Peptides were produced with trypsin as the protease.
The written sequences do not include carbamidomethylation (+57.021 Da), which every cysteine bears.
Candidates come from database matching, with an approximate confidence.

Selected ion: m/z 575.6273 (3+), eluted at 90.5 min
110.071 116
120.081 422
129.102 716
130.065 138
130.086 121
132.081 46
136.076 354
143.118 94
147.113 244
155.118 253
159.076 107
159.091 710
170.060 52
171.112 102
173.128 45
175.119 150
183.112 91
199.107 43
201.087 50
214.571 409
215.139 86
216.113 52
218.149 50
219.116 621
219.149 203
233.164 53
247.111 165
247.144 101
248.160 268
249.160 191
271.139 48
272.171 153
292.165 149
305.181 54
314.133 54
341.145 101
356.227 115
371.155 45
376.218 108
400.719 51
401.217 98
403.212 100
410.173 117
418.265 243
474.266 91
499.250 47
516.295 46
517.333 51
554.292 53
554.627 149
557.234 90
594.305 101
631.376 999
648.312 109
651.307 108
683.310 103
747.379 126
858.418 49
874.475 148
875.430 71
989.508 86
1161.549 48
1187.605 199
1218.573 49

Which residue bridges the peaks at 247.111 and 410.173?
Here the gap is 163.062, a match for tyrosine (Y) with its residue mass of 163.063.

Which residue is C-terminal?
Lysine, i.e. K.

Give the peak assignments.
y1 +K = 147.113, y2 +T = 248.160, y4 +GL = 418.265, y5 +V = 517.333, y7 +GG = 631.376, y9 +GW = 874.475, y10 +D = 989.508, y12 +PT = 1187.605, y12++ = 594.305, b2 +M(+15.99)V = 247.111, b3 +Y = 410.173, y1-H2O = 129.102, y1-NH3 = 130.086, y8-NH3++ = 400.719, b2-CH4SO = 183.112, a2 = 219.116, parent-CH4SO+++ = 554.292, int. GL-CO = 143.118, int. GL = 171.112, int. PT = 199.107, int. LT = 215.139, int. GGVG = 271.139, int. YK = 292.165, int. PTD = 314.133, int. PTDG = 371.155, int. PTDGW = 557.234, imm(Y) = 136.076, imm(W) = 159.091

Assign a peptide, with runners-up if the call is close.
{"M(+15.99)VYKPTDGWGGVGLTK": 0.99}

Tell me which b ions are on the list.
b2 and b3.

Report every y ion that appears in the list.
y1, y2, y4, y5, y7, y9, y10 and y12.